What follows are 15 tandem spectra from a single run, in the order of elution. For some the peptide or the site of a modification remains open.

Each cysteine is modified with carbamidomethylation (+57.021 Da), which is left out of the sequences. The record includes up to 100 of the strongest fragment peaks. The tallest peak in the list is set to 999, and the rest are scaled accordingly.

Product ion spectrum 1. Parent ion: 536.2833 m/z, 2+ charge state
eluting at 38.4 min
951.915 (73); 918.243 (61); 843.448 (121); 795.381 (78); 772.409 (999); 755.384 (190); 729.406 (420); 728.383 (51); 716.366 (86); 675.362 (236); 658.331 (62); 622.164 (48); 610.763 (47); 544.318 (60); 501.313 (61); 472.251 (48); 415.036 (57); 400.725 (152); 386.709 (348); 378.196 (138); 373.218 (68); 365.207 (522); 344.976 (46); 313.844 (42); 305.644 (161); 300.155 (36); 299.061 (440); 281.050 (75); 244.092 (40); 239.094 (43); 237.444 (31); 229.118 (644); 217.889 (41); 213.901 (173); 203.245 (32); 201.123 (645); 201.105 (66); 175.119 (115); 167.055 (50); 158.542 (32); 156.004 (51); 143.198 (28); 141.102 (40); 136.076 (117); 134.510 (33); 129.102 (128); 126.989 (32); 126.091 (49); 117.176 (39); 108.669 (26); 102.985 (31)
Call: DLAPMK(+43.01)TPR 90%
Modifications: carbamylation on K6 | Cleavages seen: 6 of 8 | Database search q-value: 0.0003 | Protein: Kelch-like protein 41 (Klhl41, A2AUC9) | Location: 477-485 | Stretches of unproven order: D1-L2, T7-P8
Fragment assignments: {"772.409": "y6", "201.123": "a2", "229.118": "b2", "386.709": "y6^2", "675.362": "y5", "755.384": "y6-NH3", "378.196": "y6-NH3^2", "843.448": "y7", "175.119": "y1", "373.218": "y3", "658.331": "y5-NH3", "544.318": "y4", "300.155": "b3"}

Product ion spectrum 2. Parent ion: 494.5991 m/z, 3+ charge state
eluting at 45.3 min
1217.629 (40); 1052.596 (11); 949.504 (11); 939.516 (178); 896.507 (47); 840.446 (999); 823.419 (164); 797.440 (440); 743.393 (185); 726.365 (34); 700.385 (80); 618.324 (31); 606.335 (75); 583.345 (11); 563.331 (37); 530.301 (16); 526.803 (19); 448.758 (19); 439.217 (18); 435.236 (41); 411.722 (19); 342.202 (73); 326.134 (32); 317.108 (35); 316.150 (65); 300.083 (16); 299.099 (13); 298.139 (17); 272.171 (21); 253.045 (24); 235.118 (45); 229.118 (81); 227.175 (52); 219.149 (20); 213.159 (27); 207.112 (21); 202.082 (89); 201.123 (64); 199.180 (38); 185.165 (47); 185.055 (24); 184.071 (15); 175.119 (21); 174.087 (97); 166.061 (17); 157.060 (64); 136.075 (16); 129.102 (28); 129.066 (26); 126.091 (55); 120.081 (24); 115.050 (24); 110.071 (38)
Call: NSDIIVPHK(+43.01)YPR 90%
Modifications: carbamylation on K9 | Cleavages seen: 10 of 11 | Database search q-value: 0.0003 | Protein: Titin (Ttn, A2ASS6) | Location: 1598-1609 | Stretches of unproven order: N1-S2
Fragment assignments: {"840.446": "y6", "743.393": "y5", "939.516": "y7", "823.419": "y6-NH3", "174.087": "a2", "202.082": "b2", "229.118": "internal-DI", "606.335": "y4", "342.202": "internal-DII", "316.150": "internal-SDI", "201.123": "internal-DI-CO", "227.175": "internal-II", "185.165": "internal-IV-CO", "235.118": "internal-PH", "435.236": "y3", "110.071": "imm. H", "199.180": "internal-II-CO", "317.108": "b3", "726.365": "y5-NH3", "213.159": "internal-IV", "185.055": "b2-NH3", "272.171": "y2", "175.119": "y1", "526.803": "y8^2", "298.139": "internal-SDI-H2O", "136.075": "imm. Y", "300.083": "b3-NH3", "184.071": "b2-H2O", "299.099": "b3-H2O", "1052.596": "y8", "583.345": "y9^2"}

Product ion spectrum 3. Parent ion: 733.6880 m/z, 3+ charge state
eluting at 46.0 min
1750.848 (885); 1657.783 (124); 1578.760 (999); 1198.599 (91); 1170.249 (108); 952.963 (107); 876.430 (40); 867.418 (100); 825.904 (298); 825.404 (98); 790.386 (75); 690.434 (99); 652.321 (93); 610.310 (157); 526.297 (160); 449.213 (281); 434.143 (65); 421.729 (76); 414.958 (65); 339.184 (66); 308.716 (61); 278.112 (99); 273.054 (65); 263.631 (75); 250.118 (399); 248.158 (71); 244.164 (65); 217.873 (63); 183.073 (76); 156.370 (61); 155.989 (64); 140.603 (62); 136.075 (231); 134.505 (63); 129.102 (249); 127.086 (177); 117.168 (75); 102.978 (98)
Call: NYK(+42.01)TAPFDSRFPNQNQTK as its M+1 isotope 85%
Modifications: acetylation on K3 | Cleavages seen: 6 of 17 | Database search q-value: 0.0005 | Protein: Cytochrome c oxidase subunit 6B1 (Cox6b1, P56391) | Location: 11-28 | Stretches of unproven order: N1-Y2, P6-D8, S9-Q16, T17-K18
Fragment assignments: {"1578.760": "y13", "1750.848": "y15", "250.118": "a2", "825.904": "y14^2+i", "129.102": "y1-H2O", "136.075": "imm. Y", "610.310": "y10^2", "867.418": "y15-NH3^2", "278.112": "b2", "825.404": "y14^2", "248.158": "y2"}

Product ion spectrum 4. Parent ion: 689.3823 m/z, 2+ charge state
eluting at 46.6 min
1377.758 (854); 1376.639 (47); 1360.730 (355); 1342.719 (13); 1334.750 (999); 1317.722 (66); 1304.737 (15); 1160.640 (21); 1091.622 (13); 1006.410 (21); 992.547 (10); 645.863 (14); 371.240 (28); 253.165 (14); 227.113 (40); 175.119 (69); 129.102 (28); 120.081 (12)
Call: no reliable match

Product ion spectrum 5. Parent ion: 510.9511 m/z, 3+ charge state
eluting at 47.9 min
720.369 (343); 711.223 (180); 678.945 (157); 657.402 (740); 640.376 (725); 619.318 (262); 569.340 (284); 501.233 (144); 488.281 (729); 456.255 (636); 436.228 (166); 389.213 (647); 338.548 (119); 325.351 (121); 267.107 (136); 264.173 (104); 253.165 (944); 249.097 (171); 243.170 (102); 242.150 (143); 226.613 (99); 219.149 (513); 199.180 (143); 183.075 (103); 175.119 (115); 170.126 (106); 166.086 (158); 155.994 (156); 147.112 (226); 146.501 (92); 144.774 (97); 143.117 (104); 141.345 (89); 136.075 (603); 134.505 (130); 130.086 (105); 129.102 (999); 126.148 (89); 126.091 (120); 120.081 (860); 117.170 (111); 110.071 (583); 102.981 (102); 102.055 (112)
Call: RAEVLAK(+42.01)TMVGQGK as its M+1 isotope 99%
Modifications: acetylation on K7 | Cleavages seen: 8 of 13 | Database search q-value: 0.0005 | Protein: Delta-1-pyrroline-5-carboxylate dehydrogenase, mitochondrial (Aldh4a1, Q8CHT0) | Location: 139-152 | Stretches of unproven order: R1-V4, G11-G13
Fragment assignments: {"129.102": "y1-H2O", "488.281": "y5", "640.376": "b6", "389.213": "y4", "456.255": "b4", "720.369": "y7", "569.340": "b5", "619.318": "y6", "147.112": "y1", "126.091": "imm. K(ac)-NH3", "102.055": "imm. E", "130.086": "y1-NH3", "143.117": "imm. K(ac)"}

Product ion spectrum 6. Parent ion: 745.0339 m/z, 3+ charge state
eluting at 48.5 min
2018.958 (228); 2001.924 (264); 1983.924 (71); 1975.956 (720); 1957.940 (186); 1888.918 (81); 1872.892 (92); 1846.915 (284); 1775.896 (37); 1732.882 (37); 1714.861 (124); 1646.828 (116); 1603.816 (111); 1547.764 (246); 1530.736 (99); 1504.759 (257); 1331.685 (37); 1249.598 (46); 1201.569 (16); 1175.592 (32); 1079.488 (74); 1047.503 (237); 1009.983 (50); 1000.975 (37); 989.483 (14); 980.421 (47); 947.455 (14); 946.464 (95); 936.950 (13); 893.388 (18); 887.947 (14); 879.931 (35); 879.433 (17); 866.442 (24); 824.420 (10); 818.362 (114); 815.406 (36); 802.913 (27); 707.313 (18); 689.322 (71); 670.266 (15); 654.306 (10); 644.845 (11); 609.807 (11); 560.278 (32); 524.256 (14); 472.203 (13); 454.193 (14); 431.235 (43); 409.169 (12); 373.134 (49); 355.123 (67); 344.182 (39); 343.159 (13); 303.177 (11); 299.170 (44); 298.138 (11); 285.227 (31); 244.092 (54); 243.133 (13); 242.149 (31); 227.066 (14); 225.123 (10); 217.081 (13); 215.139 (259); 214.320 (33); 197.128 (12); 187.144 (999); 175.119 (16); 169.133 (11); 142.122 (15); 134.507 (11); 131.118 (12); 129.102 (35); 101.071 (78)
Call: TLEDQVSELK(+43.01)TKEEEQQR 90%
Modifications: carbamylation on K10 | Cleavages seen: 15 of 17 | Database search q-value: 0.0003 | Protein: Myosin-1 (Myh1, Q5SX40) | Location: 1258-1275 | Stretches of unproven order: T1-L2, S7-E8
Fragment assignments: {"187.144": "a2", "2001.924": "y16-NH3", "215.139": "b2", "1547.764": "y12", "1047.503": "y8", "2018.958": "y16", "1646.828": "y13", "818.362": "y6", "1530.736": "y12-NH3", "946.464": "y7", "1872.892": "y15-NH3", "101.071": "imm. Q", "689.322": "y5", "355.123": "internal-EDQ-H2O", "244.092": "internal-DQ", "1009.983": "y16^2", "373.134": "internal-EDQ", "431.235": "y3", "344.182": "b3", "1000.975": "y16-H2O^2", "1331.685": "y10", "815.406": "y13-NH3^2", "879.931": "y14-NH3^2+i", "560.278": "y4", "879.433": "y14-NH3^2", "1201.569": "y9-NH3", "175.119": "y1", "887.947": "y14^2", "524.256": "y8^2", "343.159": "internal-DQV", "243.133": "internal-LE", "217.081": "internal-SE", "472.203": "internal-EDQV", "936.950": "y15-NH3^2", "197.128": "b2-H2O", "303.177": "y2", "609.807": "y9^2", "225.123": "internal-LE-H2O"}

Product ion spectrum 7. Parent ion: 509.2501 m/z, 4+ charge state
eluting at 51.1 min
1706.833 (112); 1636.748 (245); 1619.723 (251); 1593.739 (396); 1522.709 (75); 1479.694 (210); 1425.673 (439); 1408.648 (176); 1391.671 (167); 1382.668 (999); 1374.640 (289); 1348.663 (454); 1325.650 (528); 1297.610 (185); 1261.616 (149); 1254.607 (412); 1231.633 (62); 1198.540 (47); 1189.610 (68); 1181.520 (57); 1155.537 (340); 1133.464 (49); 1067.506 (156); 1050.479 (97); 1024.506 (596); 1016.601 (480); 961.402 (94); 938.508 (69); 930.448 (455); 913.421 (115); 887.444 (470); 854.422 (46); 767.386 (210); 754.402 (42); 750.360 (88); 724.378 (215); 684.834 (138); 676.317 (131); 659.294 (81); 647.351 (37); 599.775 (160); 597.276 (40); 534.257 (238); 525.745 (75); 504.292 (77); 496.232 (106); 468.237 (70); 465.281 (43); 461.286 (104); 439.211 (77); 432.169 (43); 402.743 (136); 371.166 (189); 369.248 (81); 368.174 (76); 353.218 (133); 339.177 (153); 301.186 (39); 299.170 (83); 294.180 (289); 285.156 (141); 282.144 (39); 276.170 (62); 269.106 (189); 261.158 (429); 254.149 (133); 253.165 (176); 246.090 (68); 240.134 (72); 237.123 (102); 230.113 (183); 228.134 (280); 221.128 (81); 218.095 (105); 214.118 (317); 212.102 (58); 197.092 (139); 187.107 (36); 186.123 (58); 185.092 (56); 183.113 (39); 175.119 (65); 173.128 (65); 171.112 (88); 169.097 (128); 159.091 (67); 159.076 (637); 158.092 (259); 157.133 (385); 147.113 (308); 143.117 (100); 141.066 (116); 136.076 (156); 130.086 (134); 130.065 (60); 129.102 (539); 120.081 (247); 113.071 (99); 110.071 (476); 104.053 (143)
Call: VNAINMSDAHYK(+43.01)ADWKK 35%; or VNAINMSDAHYKADWK(+43.01)K 10%
Fragment assignments under the best match: {"129.102": "y1-H2O", "110.071": "imm. H", "214.118": "b2", "147.113": "y1", "1374.640": "y11-NH3", "1619.723": "y13-NH3", "1636.748": "y13", "1391.671": "y11", "136.076": "imm. Y", "104.053": "imm. M", "285.156": "b3", "197.092": "b2-NH3", "130.086": "y1-NH3", "461.286": "y3", "1522.709": "y12", "1189.610": "y9", "159.091": "imm. W", "186.123": "a2", "1198.540": "b11-H2O", "647.351": "y5"}

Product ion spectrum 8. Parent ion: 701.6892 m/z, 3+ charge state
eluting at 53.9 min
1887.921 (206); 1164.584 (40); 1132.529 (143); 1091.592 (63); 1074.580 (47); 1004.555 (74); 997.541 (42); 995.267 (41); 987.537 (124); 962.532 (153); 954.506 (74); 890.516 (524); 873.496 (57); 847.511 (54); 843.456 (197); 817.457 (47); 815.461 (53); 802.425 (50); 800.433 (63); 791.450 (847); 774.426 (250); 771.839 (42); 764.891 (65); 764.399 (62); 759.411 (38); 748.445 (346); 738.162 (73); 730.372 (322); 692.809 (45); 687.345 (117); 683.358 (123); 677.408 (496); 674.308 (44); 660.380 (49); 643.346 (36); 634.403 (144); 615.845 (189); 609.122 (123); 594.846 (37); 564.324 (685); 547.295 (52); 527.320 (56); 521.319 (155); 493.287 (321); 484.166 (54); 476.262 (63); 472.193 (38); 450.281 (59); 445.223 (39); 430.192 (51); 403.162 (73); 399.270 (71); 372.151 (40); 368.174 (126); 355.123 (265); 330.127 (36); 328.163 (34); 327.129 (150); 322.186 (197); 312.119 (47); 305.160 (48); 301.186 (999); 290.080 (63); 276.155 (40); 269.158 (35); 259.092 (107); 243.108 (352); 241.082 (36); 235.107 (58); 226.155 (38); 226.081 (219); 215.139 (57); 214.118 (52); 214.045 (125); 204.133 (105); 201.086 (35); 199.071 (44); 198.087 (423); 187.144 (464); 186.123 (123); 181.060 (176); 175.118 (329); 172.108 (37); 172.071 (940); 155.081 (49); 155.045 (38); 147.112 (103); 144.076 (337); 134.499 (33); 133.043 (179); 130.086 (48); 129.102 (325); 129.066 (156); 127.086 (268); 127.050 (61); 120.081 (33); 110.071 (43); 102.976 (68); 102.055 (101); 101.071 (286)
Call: LGKEVCLK(+43.01)CEISENVPGK 40%
Fragment assignments: {"301.186": "y3", "129.102": "y1-H2O", "730.372": "y7", "843.456": "y8", "133.043": "imm. C(cam)", "1132.529": "y10", "186.123": "y2-H2O", "687.345": "b6", "204.133": "y2", "147.112": "y1", "102.055": "imm. E", "954.506": "b8-NH3", "800.433": "b7", "527.320": "b5", "130.086": "y1-NH3", "643.346": "y6"}

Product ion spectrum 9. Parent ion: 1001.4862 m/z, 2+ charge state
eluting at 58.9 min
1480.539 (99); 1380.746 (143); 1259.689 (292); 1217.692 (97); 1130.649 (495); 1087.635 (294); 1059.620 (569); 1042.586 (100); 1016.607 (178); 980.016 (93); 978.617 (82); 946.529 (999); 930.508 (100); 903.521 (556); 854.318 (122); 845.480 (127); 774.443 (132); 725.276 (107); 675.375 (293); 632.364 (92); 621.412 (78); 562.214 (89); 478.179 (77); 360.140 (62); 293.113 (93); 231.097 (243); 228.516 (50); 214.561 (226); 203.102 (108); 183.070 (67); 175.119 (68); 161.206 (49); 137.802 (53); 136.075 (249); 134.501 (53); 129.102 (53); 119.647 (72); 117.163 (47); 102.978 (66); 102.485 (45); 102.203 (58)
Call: TEEGYYEAITAVELK(+43.01)SR 80%
Fragment assignments: {"946.529": "y8", "1059.620": "y9", "1130.649": "y10", "675.375": "y5", "1259.689": "y11", "136.075": "imm. Y", "231.097": "b2", "774.443": "y6", "845.480": "y7", "854.318": "b7-H2O", "203.102": "a2", "725.276": "b6-H2O", "1042.586": "y9-NH3", "293.113": "internal-YE", "562.214": "b5-H2O", "175.119": "y1", "360.140": "b3"}

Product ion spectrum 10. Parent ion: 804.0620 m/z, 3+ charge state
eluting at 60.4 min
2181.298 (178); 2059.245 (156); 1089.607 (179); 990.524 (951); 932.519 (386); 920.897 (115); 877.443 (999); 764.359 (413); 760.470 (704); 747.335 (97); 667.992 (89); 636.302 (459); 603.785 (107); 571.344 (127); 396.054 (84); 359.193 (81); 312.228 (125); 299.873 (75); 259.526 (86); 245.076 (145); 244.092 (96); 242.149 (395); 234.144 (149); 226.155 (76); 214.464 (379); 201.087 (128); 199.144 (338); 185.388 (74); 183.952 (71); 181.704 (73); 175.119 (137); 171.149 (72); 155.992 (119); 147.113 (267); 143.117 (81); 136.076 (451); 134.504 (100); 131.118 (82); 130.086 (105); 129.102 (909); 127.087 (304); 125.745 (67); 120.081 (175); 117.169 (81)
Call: LQDYTGVEK(+42.01)DEVILQCEISK as its M+1 isotope 90%
Modifications: acetylation on K9 | Cleavages seen: 7 of 19 | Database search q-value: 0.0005 | Protein: Titin (Ttn, A2ASS6) | Location: 13813-13832 | Stretches of unproven order: L1-Q2, D3-V12, C16-I18
Fragment assignments: {"877.443": "y7", "990.524": "y8", "129.102": "y1-H2O", "636.302": "y5", "136.076": "imm. Y", "764.359": "y6", "242.149": "b2", "147.113": "y1", "234.144": "y2", "245.076": "internal-DE", "130.086": "y1-NH3", "747.335": "y6-NH3", "244.092": "internal-QD", "143.117": "imm. K(ac)"}

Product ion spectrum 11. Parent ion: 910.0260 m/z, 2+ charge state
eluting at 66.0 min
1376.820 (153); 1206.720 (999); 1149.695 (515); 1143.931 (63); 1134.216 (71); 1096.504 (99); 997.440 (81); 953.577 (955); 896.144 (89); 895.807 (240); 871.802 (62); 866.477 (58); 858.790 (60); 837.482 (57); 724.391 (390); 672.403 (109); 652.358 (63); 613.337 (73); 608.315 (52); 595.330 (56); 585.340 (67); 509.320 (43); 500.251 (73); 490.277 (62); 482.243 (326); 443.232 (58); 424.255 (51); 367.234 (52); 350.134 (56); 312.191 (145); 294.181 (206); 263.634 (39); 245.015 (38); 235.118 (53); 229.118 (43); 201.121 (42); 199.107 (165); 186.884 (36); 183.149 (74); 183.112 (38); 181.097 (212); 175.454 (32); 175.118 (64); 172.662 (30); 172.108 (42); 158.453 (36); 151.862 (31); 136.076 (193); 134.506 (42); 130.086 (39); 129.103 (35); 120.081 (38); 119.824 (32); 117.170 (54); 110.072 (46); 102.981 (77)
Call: PTIMGIGPVPAINGALK(+42.01)K 90%
Modifications: acetylation on K17 | Cleavages seen: 8 of 17 | Protein: 3-ketoacyl-CoA thiolase, mitochondrial (Acaa2, Q8BWT1) | Location: 289-306 | Stretches of unproven order: P1-T2, P8-V9, P10-I12, N13-K18
Fragment assignments: {"1206.720": "y12", "953.577": "y9", "1149.695": "y11", "482.243": "b5-H2O", "181.097": "b2-H2O", "294.181": "b3-H2O", "199.107": "b2", "1376.820": "y14", "312.191": "b3", "672.403": "y6", "500.251": "b5", "613.337": "b6", "585.340": "a6", "866.477": "b9", "443.232": "b4", "595.330": "b6-H2O", "367.234": "internal-IGPV", "130.086": "y1-NH3", "129.103": "y1-H2O"}

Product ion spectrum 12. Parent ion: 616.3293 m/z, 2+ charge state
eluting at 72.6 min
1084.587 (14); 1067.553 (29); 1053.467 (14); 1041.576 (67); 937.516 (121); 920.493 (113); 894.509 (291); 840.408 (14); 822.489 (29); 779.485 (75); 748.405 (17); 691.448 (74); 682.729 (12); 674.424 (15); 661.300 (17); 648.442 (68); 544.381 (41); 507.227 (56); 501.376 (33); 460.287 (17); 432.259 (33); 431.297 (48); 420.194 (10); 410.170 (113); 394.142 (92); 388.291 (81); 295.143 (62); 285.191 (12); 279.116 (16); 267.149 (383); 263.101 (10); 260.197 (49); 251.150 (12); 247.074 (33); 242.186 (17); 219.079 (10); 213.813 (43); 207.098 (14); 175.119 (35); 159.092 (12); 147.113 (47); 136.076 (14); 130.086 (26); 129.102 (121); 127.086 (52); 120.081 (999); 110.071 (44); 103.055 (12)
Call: FFDMFLK(+43.01)LK 90%
Modifications: carbamylation on K7 | Cleavages seen: 8 of 8 | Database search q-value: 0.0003 | Stretches of unproven order: none
Fragment assignments: {"120.081": "imm. F", "267.149": "a2", "937.516": "y7", "129.102": "y1-H2O", "920.493": "y7-NH3", "410.170": "b3", "394.142": "internal-FDM", "691.448": "y5", "295.143": "b2", "507.227": "internal-DMFL", "260.197": "y2", "431.297": "y3", "147.113": "y1", "544.381": "y4", "432.259": "internal-FLK(+43.01)", "247.074": "internal-DM", "822.489": "y6", "130.086": "y1-NH3", "242.186": "y2-H2O", "279.116": "internal-MF", "674.424": "y5-NH3", "1084.587": "y8", "285.191": "internal-LK(+43.01)", "219.079": "internal-DM-CO", "263.101": "internal-FD"}

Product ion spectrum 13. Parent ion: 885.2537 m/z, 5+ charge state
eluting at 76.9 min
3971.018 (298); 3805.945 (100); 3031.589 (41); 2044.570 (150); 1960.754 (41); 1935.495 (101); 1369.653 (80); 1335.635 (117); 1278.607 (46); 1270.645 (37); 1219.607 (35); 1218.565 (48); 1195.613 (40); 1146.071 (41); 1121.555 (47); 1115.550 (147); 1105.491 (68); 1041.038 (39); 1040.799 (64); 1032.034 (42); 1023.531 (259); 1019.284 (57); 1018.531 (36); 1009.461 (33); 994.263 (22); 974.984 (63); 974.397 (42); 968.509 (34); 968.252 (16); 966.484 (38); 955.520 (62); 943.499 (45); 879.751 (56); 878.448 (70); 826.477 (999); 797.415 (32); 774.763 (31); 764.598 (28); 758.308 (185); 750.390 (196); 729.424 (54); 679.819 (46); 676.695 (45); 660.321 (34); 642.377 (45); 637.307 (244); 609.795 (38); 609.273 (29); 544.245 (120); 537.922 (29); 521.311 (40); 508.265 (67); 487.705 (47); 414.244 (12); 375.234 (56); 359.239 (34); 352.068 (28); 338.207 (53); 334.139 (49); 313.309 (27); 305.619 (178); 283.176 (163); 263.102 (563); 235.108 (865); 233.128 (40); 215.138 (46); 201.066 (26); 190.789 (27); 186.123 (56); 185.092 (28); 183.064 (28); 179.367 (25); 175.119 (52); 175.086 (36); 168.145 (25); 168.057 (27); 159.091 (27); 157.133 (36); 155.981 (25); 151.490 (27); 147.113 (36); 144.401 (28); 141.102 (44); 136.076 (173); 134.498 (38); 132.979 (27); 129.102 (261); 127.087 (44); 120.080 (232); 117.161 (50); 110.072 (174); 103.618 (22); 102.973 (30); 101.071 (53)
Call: DFAPGKPLKCVIK(+42.01)HPNGTQETILLNHTFNETQIEWFR as its M+1 isotope 40%; or DFAPGKPLK(+42.01)CVIKHPNGTQETILLNHTFNETQIEWFR as its M+1 isotope 30%; or DFAPGK(+42.01)PLKCVIKHPNGTQETILLNHTFNETQIEWFR as its M+1 isotope 15%
Protein: Aconitate hydratase, mitochondrial (Aco2, Q99KI0) | Location: 731-767
Fragment assignments under the best match: {"235.108": "a2", "263.102": "b2", "637.307": "y4", "120.080": "imm. F", "750.390": "y5", "110.072": "imm. H", "283.176": "internal-PGK", "2044.570": "y34^2", "3805.945": "y31", "1369.653": "y10", "878.448": "y6", "508.265": "y3", "101.071": "imm. Q", "175.119": "y1", "334.139": "b3", "1146.071": "y18^2", "159.091": "imm. W"}

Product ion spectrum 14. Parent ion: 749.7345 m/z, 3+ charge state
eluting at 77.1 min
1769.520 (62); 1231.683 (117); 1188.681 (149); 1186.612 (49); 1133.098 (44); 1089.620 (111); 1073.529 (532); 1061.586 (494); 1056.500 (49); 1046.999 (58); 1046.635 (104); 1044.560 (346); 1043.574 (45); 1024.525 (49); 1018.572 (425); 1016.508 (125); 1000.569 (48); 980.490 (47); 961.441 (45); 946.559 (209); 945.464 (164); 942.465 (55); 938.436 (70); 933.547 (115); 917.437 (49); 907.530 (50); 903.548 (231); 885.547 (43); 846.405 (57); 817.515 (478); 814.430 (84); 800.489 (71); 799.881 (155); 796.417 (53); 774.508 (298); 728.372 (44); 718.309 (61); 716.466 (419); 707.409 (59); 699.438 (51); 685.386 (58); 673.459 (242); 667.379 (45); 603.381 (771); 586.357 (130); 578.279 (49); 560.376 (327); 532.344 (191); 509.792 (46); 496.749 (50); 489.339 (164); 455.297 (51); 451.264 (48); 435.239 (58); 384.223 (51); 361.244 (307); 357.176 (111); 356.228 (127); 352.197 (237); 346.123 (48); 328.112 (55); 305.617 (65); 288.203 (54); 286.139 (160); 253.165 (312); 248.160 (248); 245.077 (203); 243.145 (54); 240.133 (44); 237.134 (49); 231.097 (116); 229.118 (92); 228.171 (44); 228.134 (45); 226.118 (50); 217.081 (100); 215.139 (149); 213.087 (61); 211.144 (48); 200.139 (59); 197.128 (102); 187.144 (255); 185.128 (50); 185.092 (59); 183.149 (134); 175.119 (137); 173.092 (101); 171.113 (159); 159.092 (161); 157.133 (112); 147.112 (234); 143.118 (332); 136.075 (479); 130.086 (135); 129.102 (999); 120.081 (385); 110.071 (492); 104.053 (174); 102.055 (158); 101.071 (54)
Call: VKNLTEEMAGLDETIAK(+43.01)LTK 90%
Modifications: carbamylation on K17 | Cleavages seen: 16 of 19 | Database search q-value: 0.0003 | Stretches of unproven order: V1-K2, N3-L4, T5-E6
Fragment assignments: {"129.102": "y1-H2O", "603.381": "y5", "1073.529": "b10", "1061.586": "y9", "817.515": "y7", "716.466": "y6", "1044.560": "y9-NH3", "361.244": "y3", "248.160": "y2", "147.112": "y1", "946.559": "y8", "532.344": "y4", "104.053": "imm. M", "945.464": "b8", "286.139": "internal-GLD", "102.055": "imm. E", "130.086": "y1-NH3", "586.357": "y5-NH3", "356.228": "internal-KNL", "1016.508": "b9", "1231.683": "y11", "357.176": "internal-AGLD", "814.430": "b7", "800.489": "y7-NH3", "685.386": "b6", "328.112": "internal-DET-H2O", "796.417": "b7-H2O", "455.297": "b4", "699.438": "y6-NH3", "1056.500": "b10-NH3", "1186.612": "b11", "211.144": "b2-NH3", "346.123": "internal-DET", "1043.574": "y9-H2O", "667.379": "b6-H2O", "228.171": "b2"}

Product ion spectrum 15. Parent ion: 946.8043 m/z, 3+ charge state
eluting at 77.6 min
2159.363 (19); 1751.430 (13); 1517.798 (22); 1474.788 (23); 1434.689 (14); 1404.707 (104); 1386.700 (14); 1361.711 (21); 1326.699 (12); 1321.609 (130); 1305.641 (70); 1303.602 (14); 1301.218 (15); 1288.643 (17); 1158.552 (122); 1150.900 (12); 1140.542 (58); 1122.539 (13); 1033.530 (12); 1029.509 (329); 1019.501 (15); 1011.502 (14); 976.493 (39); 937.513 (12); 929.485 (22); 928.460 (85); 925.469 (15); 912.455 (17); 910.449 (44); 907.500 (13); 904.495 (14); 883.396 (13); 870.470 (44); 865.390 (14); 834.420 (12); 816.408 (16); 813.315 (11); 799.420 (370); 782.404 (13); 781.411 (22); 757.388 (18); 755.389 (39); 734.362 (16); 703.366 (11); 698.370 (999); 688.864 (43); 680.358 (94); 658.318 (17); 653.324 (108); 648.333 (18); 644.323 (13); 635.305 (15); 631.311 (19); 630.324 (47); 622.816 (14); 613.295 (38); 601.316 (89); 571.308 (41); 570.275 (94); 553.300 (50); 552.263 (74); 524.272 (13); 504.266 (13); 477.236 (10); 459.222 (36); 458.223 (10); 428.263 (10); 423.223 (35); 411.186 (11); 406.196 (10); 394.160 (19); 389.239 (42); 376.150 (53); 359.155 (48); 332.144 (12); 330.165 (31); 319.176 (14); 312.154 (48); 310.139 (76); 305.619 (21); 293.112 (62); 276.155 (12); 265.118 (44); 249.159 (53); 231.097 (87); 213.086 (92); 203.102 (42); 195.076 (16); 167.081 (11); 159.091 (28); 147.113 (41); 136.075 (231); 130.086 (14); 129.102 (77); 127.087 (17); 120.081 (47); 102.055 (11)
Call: ETVFK(+43.01)WLKDDVLYETETPPDLEK 90%
Modifications: carbamylation on K5 | Cleavages seen: 18 of 22 | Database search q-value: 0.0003 | Protein: Myomesin 2 (Myom2, Q14BI5) | Location: 1158-1180 | Stretches of unproven order: E1-T2, L7-D10
Fragment assignments: {"698.370": "y6", "799.420": "y7", "1029.509": "y9", "136.075": "imm. Y", "1321.609": "y11", "1158.552": "y10", "653.324": "b10^2", "1404.707": "b11", "680.358": "y6-H2O", "213.086": "b2-H2O", "601.316": "y5", "231.097": "b2", "928.460": "y8", "129.102": "y1-H2O", "310.139": "internal-PPD", "552.263": "internal-PPDLE", "1305.641": "b10", "293.112": "internal-YE", "1140.542": "y10-H2O", "376.150": "internal-YET-H2O", "359.155": "internal-KDD", "312.154": "b3-H2O", "120.081": "imm. F", "630.324": "b5-H2O", "910.449": "y8-H2O", "265.118": "internal-YE-CO", "203.102": "a2", "389.239": "y3", "147.113": "y1", "459.222": "b4-H2O", "423.223": "internal-PPDL", "330.165": "b3", "159.091": "imm. W", "1517.798": "b12", "781.411": "y7-H2O", "929.485": "b7-H2O", "631.311": "b5-NH3", "394.160": "internal-YET", "648.333": "b5", "816.408": "b6-H2O", "1434.689": "y12", "319.176": "internal-FK(+43.01)", "1386.700": "b11-H2O", "130.086": "y1-NH3", "1303.602": "y11-H2O", "1011.502": "y9-H2O", "504.266": "y4", "644.323": "b10-H2O^2", "332.144": "internal-TET", "276.155": "y2", "834.420": "b6", "102.055": "a1", "411.186": "internal-TPPD", "477.236": "b4", "428.263": "internal-WLK", "406.196": "internal-LYE", "458.223": "internal-KDDV"}

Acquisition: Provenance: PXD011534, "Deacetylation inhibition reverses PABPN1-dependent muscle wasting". Biological source: Mus musculus. Sample conditions: genotype: PABPN1 knockdown (shRNA); extract: acetyl-lysine peptide enrichment. The peptides come from proteins digested with trypsin. Mass spectrometer used: Q Exactive.